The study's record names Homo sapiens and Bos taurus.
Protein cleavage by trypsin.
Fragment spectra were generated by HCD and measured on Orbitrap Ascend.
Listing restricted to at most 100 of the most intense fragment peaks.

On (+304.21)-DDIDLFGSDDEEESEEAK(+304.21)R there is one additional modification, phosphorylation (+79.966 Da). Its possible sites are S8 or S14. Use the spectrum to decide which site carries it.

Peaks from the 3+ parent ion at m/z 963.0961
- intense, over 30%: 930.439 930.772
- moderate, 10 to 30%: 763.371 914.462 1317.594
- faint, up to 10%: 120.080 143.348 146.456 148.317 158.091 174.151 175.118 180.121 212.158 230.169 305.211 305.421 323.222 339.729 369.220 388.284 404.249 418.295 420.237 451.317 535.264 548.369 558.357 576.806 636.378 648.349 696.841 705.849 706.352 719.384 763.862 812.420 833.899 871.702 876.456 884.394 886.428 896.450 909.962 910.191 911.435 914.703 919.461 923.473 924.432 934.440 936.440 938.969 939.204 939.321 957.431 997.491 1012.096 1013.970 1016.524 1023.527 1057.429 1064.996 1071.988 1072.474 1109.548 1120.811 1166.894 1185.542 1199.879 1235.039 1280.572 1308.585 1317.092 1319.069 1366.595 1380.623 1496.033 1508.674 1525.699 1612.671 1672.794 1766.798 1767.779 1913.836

The modification is assigned to S8: (+304.21)-DDIDLFGS(+79.97)DDEEESEEAK(+304.21)R. y7++ at 576.806 and y9++ at 705.849 can be matched with the modification on S8, but not with it on S14.

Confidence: 95%
Matched peaks:
- 175.118: y1
- 339.729: y3++
- 404.249: y4++
- 576.806: y7++
- 705.849: y9++
- 420.237: b1
- 535.264: b2
- 648.349: b3
- 763.371: b4
- 876.456: b5
- 1023.527: b6
- 158.091: y1-NH3
- 696.841: y9-H2O++
- 1766.798: y13-H3PO4
- 1913.836: y14-H3PO4
- 1013.970: y15-H3PO4++
- 1185.542: y18-H3PO4++
- 1508.674: b11-H3PO4
- 930.439: p-H3PO4+++
- 957.431: p-NH3+++
- 120.080: imm(F)
- 305.211: cleaved tag
- 930.772: p-H3PO4+++ M+1